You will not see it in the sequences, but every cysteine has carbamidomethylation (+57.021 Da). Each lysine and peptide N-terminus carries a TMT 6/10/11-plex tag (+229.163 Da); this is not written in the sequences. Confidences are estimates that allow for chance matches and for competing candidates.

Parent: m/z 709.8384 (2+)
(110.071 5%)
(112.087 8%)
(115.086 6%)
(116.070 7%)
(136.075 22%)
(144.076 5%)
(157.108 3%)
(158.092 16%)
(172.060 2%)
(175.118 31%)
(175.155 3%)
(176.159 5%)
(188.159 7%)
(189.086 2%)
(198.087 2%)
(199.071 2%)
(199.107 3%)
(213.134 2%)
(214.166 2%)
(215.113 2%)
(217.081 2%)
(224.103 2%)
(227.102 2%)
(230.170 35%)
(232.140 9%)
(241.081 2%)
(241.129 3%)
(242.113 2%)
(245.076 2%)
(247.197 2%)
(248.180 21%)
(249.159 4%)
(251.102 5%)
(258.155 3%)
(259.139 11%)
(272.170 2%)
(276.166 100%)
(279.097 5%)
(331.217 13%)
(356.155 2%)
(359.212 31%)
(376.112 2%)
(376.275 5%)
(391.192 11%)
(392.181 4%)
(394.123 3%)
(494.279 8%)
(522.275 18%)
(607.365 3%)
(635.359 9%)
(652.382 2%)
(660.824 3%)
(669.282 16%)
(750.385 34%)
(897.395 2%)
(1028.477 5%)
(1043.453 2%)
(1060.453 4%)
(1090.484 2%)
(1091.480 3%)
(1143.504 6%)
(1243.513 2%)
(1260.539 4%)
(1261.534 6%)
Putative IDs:
  EYLDYDDTR | 99%
Chemical formula: C59[13C]4H92N13[15N]O23
Share of listed intensity explained: 76%
Backbone bonds with an ion: 7 of 8
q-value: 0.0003
Taxon: Homo sapiens
Fragment matches:
(110.071 5%) <?>
(112.087 8%) <imm(R-NH3)>
(115.086 6%) <?>
(116.070 7%) <?>
(136.075 22%) <imm(Y)>
(144.076 5%) <?>
(157.108 3%) <y1-H2O>
(158.092 16%) <y1-NH3>
(172.060 2%) <?>
(175.118 31%) <y1>
(175.155 3%) <?>
(176.159 5%) <?>
(188.159 7%) <?>
(189.086 2%) <int DT-CO>
(198.087 2%) <?>
(199.071 2%) <int DT-H2O>
(199.107 3%) <?>
(213.134 2%) <?>
(214.166 2%) <?>
(215.113 2%) <?>
(217.081 2%) <int DT>
(224.103 2%) <?>
(227.102 2%) <?>
(230.170 35%) <cleaved tag>
(232.140 9%) <?>
(241.081 2%) <?>
(241.129 3%) <?>
(242.113 2%) <?>
(245.076 2%) <?>
(247.197 2%) <?>
(248.180 21%) <?>
(249.159 4%) <?>
(251.102 5%) <int DY-CO>
(258.155 3%) <y2-H2O>
(259.139 11%) <y2-NH3>
(272.170 2%) <?>
(276.166 100%) <y2>
(279.097 5%) <int DY>
(331.217 13%) <a1>
(356.155 2%) <?>
(359.212 31%) <b1>
(376.112 2%) <?>
(376.275 5%) <?>
(391.192 11%) <y3>
(392.181 4%) <int YLD>
(394.123 3%) <int DYD>
(494.279 8%) <a2>
(522.275 18%) <b2>
(607.365 3%) <a3>
(635.359 9%) <b3>
(652.382 2%) <?>
(660.824 3%) <?>
(669.282 16%) <y5>
(750.385 34%) <b4>
(897.395 2%) <y7>
(1028.477 5%) <b6>
(1043.453 2%) <?>
(1060.453 4%) <y8>
(1090.484 2%) <?>
(1091.480 3%) <?>
(1143.504 6%) <b7>
(1243.513 2%) <?>
(1260.539 4%) <?>
(1261.534 6%) <?>

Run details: The origin of the sample is Homo sapiens. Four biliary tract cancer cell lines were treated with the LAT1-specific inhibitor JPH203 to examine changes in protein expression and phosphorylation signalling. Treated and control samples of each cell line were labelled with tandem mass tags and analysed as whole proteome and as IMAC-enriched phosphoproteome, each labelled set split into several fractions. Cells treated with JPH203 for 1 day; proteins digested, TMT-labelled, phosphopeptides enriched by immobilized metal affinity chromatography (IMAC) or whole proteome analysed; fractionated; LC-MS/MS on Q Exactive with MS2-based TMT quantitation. Sample details: strain: KKU-213; material: biliary tract cancer cells; extract: IMAC phosphopeptide enrichment. Proteolytic enzyme: trypsin. The mass spectrometer used for acquisition was Q Exactive.